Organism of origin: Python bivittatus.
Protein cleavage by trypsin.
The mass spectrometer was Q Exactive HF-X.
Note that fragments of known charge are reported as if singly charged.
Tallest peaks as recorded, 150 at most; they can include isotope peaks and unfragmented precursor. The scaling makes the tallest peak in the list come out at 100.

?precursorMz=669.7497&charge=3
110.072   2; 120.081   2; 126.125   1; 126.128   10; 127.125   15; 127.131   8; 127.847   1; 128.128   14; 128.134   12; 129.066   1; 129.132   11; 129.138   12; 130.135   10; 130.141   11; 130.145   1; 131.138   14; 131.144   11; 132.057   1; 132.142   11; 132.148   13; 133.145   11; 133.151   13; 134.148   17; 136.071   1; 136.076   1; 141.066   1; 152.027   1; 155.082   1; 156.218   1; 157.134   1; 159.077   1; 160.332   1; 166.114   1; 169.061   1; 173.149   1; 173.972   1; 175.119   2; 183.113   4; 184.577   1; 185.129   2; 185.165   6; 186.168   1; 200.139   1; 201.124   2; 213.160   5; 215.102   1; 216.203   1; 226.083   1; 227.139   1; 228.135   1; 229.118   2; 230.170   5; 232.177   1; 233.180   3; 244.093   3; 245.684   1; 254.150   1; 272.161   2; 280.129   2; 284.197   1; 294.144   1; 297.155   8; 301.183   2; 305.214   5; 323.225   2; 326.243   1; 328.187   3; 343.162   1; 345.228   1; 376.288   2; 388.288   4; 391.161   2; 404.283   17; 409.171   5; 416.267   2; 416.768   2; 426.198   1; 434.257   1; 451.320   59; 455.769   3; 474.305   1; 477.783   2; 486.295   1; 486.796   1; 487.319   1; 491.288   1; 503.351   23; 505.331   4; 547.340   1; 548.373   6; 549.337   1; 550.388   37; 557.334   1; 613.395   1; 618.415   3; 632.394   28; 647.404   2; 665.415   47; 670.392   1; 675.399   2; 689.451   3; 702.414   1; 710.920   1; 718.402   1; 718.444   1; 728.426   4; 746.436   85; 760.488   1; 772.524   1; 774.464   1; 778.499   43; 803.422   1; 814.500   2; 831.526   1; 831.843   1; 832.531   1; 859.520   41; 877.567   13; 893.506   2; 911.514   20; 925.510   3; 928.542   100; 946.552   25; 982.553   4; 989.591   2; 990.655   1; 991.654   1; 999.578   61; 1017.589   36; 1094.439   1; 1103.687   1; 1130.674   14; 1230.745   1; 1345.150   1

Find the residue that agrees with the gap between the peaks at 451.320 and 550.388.
Delta = 99.068; match: valine (V) (residue mass 99.068).

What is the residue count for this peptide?
13 residues.

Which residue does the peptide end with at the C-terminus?
Lysine, i.e. K.

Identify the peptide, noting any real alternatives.
[TMTpro]-VVENLSALVLDVK[TMTpro]
Conf.: high
Competing matches: -

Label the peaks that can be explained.
y1 451.32
y2 550.39
y3 665.42
y4 778.50
y5 877.57
y6 990.66
b1 404.28
b2 503.35
b3 632.39
b4 746.44
b5 859.52
b6 946.55
b7 1017.59
b8 1130.67
y3-H2O 647.40
y4-H2O 760.49
y6-NH3++ 487.32
b4-H2O 728.43
b6-H2O 928.54
b7-H2O 999.58
a1 376.29
a4 718.44
a5 831.53
a7 989.59
internal SA-H2O 141.07
internal AL-CO 157.13
internal SA 159.08
internal LS-H2O 183.11
internal AL 185.13
internal LV-CO 185.17
internal NL-CO 200.14
internal LS 201.12
internal LV 213.16
internal DV 215.10
internal EN-H2O 226.08
internal NL 228.14
internal VE 229.12
internal EN 244.09
internal LSA-H2O 254.15
internal LSA 272.16
internal ALV 284.20
internal LVL 326.24
internal VLD 328.19
internal VEN 343.16
intact tag 305.21
reporter ion 126.13
reporter ion 126.13
reporter ion 127.13
reporter ion 127.13
reporter ion 128.13
reporter ion 128.13
reporter ion 129.13
reporter ion 129.14
reporter ion 130.14
reporter ion 130.14
reporter ion 130.15
reporter ion 131.14
reporter ion 131.14
reporter ion 132.14
reporter ion 132.15
reporter ion 133.15
reporter ion 133.15
reporter ion 134.15
internal LV-CO isotope 186.17
a5 isotope 832.53

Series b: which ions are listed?
b1, b2, b3, b4, b5, b6, b7 and b8.

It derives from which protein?
Thymidine phosphorylase (TYMP, A0A9F5N688), residues 212 to 224.

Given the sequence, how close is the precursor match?
From the calculated m/z, 669.7497, an error of 0.0 ppm follows.

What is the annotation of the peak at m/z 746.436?
The peak at m/z 746.436 belongs to b4, i.e. the first 4 residues (VVEN), charge 1+.